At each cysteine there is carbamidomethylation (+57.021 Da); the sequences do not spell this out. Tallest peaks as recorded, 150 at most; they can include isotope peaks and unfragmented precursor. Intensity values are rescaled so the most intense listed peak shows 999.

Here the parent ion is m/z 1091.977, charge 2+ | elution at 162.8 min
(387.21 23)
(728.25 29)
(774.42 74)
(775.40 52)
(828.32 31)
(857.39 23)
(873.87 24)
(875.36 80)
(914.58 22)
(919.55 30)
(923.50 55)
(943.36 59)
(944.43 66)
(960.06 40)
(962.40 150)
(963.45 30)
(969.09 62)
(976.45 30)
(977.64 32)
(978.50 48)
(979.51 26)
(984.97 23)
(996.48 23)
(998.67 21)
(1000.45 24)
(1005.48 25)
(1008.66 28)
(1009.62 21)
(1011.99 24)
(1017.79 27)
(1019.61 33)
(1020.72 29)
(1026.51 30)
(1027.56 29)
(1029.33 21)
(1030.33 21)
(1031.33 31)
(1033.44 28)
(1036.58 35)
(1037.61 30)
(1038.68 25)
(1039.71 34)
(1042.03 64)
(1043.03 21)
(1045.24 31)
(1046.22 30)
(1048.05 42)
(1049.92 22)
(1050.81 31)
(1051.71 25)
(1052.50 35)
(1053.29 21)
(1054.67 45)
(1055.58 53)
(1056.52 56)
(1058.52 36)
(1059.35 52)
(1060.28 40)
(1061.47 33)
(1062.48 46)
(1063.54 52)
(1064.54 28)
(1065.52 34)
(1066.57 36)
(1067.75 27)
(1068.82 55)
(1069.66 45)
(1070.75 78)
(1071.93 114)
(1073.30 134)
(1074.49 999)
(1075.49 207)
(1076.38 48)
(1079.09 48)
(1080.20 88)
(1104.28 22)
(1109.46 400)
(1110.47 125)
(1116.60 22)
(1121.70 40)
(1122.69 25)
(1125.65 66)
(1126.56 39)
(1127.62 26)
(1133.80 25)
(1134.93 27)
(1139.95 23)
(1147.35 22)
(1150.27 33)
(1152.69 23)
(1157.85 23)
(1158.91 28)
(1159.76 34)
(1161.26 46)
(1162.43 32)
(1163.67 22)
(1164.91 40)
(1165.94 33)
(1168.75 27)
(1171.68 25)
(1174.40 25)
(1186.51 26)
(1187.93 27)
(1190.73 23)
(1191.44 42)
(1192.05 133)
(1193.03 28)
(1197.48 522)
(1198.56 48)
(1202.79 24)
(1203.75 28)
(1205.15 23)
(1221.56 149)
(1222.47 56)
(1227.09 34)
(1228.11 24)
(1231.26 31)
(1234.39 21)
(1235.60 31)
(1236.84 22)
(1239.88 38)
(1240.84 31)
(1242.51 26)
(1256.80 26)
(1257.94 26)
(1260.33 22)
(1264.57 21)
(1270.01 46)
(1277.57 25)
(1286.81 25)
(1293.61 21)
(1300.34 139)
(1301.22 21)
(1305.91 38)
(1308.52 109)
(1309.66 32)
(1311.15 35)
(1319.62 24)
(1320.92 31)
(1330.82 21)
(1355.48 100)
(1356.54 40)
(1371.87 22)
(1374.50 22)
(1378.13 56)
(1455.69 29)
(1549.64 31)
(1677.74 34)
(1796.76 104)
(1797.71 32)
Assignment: GSIEPEN[+0.9840]FSFPDDLQCVDL (85%)
Theoretical neutral mass: 2181.9412 Da; Intensity explained: 34%; Backbone bonds with an ion: 7 of 18; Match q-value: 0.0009; Protein match: Kallikrein-1 (KLK1, P06870); Protein positions: 159-177; Organism: Homo sapiens; Neutral mass: 2181.939 Da
Annotated peaks:
387.21 → b4
728.25 → b7
857.39 → b8-H2O
875.36 → b8
944.43 → b9-H2O
962.40 → b9
963.45 → b9 13C
1074.49 → y9
1075.49 → y9 13C
1109.46 → b10
1110.47 → b10 13C
1221.56 → y10
1222.47 → y10 13C
1308.52 → y11
1309.66 → y11 13C
1455.69 → y12
1549.64 → b14
1677.74 → b15
1796.76 → y15
1797.71 → y15 13C

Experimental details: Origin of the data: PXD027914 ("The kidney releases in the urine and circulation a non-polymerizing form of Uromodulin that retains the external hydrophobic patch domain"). Organism of origin: Homo sapiens. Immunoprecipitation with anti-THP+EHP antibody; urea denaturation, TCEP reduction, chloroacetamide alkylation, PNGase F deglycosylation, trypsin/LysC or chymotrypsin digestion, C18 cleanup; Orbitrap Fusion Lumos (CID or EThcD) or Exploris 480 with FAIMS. The enzyme used for digestion was chymotrypsin. The fragments were produced by CID. Fragment tolerance: 0.5 m/z.